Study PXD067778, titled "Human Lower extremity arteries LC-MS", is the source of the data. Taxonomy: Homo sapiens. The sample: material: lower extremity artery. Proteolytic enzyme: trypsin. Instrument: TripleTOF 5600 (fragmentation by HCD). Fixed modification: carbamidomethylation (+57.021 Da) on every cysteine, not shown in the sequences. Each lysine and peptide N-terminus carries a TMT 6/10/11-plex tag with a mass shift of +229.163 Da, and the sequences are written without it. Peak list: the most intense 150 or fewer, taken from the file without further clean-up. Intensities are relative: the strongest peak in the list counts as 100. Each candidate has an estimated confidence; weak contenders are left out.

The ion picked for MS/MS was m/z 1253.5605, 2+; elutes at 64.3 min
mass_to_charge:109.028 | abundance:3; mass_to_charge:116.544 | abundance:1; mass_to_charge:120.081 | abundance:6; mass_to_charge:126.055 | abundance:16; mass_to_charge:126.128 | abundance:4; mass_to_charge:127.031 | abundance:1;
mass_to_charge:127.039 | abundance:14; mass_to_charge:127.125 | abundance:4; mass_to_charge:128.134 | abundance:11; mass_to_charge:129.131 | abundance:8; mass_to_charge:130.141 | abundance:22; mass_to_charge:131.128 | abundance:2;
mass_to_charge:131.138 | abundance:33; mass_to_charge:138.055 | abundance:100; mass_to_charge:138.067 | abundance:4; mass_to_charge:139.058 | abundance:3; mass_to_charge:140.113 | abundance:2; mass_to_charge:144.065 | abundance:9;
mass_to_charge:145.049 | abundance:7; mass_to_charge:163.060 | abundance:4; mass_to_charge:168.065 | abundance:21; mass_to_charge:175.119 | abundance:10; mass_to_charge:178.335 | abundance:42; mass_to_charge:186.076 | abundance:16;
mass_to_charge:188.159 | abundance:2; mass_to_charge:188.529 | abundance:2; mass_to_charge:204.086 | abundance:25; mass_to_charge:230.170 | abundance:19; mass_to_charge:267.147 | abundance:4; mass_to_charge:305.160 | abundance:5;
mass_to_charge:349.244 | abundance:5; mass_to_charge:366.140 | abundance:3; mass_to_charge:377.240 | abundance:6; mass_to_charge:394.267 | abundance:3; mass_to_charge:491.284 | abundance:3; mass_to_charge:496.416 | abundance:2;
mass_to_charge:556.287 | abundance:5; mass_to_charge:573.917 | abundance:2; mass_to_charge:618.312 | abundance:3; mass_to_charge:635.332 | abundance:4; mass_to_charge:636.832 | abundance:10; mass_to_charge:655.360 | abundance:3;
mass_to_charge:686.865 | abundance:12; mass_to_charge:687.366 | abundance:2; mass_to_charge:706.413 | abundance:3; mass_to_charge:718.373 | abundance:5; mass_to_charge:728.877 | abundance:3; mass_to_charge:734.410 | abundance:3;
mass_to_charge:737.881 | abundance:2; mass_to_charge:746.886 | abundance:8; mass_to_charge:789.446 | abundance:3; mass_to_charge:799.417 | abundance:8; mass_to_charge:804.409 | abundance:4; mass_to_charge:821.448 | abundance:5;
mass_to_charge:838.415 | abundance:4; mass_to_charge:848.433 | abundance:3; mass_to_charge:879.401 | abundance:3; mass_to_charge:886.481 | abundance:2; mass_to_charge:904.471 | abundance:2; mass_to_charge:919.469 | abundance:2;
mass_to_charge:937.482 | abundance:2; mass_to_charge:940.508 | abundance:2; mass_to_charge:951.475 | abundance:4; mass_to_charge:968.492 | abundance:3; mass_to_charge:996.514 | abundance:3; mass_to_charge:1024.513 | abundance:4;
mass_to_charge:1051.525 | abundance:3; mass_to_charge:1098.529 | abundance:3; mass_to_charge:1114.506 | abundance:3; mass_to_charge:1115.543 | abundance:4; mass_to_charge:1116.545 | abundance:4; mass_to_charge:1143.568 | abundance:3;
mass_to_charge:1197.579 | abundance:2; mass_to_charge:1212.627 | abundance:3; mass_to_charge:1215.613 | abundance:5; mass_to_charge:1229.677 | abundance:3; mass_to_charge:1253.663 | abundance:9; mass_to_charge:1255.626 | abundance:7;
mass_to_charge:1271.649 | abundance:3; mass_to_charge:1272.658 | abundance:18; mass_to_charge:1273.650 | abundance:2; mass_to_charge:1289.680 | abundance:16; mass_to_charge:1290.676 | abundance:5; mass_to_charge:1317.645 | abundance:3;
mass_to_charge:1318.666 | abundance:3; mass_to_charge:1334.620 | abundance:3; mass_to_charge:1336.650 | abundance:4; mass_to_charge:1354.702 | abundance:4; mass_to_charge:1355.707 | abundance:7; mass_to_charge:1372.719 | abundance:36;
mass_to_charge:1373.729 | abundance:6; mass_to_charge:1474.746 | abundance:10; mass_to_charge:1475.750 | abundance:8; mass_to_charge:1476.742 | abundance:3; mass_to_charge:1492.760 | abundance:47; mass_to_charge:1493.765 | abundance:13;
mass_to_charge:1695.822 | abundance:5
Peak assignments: 138.055 -> HexNAc fragment, 1492.760 -> Y1, 131.138 -> reporter, 204.086 -> HexNAc, 130.141 -> reporter, 168.065 -> HexNAc-2H2O, 230.170 -> cleaved tag, 186.076 -> HexNAc-H2O, 1289.680 -> Y0, 1493.765 -> Y1 isotope, 128.134 -> reporter, 175.119 -> y1, 144.065 -> HexNAc fragment, 746.886 -> Y1++, 129.131 -> reporter, 799.417 -> y7, 377.240 -> b1, 120.081 -> immonium F, 821.448 -> b6, 1695.822 -> Y2, 305.160 -> y2-NH3, 349.244 -> a1, 1290.676 -> Y0 isotope, 556.287 -> y4, 635.332 -> b4, 127.125 -> reporter, 804.409 -> b6-NH3, 126.128 -> reporter, 951.475 -> b7-NH3, 848.433 -> Y2++, 139.058 -> HexNAc fragment isotope, 1098.529 -> b8-NH3, 734.410 -> b5, 968.492 -> b7, 618.312 -> b4-NH3, 491.284 -> b2, 366.140 -> HexHexNAc, 706.413 -> a5, 655.360 -> y5, 940.508 -> a7
Putative peptide: FN[+1216.4229]GSVSFFR (good)
PTMs: an N-glycan of composition HexNAc2Hex5 on N2 | Formula: C104[13C]4H165N16[15N]O50 | Calculated monoisotopic mass: 2505.0996 Da | Mass error: +2.7 ppm | Backbone bonds with an ion: 7 of 8 | Species: Homo sapiens | Measured neutral mass: 2505.106 Da | Order not fixed by the main ion series: G3-S4